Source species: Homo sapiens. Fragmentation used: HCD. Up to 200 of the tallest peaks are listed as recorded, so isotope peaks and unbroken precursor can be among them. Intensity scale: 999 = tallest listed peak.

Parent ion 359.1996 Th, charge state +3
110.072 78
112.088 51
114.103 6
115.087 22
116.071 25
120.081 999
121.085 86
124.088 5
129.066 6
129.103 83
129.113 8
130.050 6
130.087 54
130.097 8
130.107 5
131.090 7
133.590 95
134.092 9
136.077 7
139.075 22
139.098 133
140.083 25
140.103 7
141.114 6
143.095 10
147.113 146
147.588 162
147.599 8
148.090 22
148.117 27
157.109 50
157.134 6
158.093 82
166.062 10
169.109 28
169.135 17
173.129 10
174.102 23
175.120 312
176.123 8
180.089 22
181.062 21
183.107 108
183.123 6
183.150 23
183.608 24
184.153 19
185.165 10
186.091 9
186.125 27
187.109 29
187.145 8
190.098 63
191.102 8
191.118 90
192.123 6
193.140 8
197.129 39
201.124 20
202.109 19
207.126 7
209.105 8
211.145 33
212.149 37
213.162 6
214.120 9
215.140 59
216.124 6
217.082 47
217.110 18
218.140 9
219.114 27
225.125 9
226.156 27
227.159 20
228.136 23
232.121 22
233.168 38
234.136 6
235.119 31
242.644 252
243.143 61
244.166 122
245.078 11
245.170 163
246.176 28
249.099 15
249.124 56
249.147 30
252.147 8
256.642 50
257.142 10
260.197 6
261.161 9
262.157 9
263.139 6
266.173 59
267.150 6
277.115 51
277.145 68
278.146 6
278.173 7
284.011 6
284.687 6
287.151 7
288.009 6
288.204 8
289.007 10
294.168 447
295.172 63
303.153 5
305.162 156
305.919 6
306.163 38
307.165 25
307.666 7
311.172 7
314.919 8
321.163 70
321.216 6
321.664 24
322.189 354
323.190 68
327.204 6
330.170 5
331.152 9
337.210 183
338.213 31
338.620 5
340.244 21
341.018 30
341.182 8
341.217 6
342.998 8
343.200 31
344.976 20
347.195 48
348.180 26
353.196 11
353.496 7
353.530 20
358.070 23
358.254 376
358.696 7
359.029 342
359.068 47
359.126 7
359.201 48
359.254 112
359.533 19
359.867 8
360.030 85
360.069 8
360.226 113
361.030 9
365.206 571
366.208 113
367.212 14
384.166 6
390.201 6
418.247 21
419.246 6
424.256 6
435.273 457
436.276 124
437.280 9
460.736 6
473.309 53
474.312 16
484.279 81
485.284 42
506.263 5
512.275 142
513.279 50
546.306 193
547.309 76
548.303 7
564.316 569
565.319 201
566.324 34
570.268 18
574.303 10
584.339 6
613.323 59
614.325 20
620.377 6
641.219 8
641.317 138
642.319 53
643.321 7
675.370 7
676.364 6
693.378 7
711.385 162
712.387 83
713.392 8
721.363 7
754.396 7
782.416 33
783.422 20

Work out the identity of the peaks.
  175.120 y1 +R
  322.189 y2 +F
  435.273 y3 +I
  218.140 y3++
  564.316 y4 +E
  711.385 y5 +F
  782.416 y6 +A
  307.165 y7+++ +H
  294.168 b2 +RH
  147.588 b2++
  365.206 b3 +A
  183.107 b3++
  512.275 b4 +F
  256.642 b4++
  641.317 b5 +E
  321.163 b5++
  754.396 b6 +I
  157.109 y1-H2O
  158.093 y1-NH3
  305.162 y2-NH3
  418.247 y3-NH3
  546.306 y4-H2O
  693.378 y5-H2O
  277.145 b2-NH3
  139.075 b2-NH3++
  347.195 b3-H2O
  348.180 b3-NH3
  174.102 b3-H2O++
  129.113 a1
  266.173 a2
  337.210 a3
  484.279 a4
  613.323 a5
  353.196 parent-H2O+++
  359.201 parent+++
  191.118 internal AF-CO
  209.105 internal HA
  219.114 internal AF
  233.168 internal IF-CO
  261.161 internal IF
  390.201 internal FEI
  110.072 imm(H)
  112.088 imm(R-NH3)
  120.081 imm(F)
  121.085 imm(F) isotope
  148.090 b2++ isotope
  176.123 y1 isotope
  183.608 b3++ isotope
  192.123 internal AF-CO isotope
  257.142 b4++ isotope
  278.146 b2-NH3 isotope
  295.172 b2 isotope
  306.163 y2-NH3 isotope
  321.664 b5++ isotope
  323.190 y2 isotope
  338.213 a3 isotope
  359.533 parent+++ isotope
  359.867 parent+++ 2nd isotope
  366.208 b3 isotope
  367.212 b3 2nd isotope
  436.276 y3 isotope
  437.280 y3 2nd isotope
  485.284 a4 isotope
  513.279 b4 isotope
  547.309 y4-H2O isotope
  565.319 y4 isotope
  566.324 y4 2nd isotope
  614.325 a5 isotope
  642.319 b5 isotope
  643.321 b5 2nd isotope
  712.387 y5 isotope
  713.392 y5 2nd isotope
  783.422 y6 isotope

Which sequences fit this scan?
RHAFEIFR (confidence 0.99)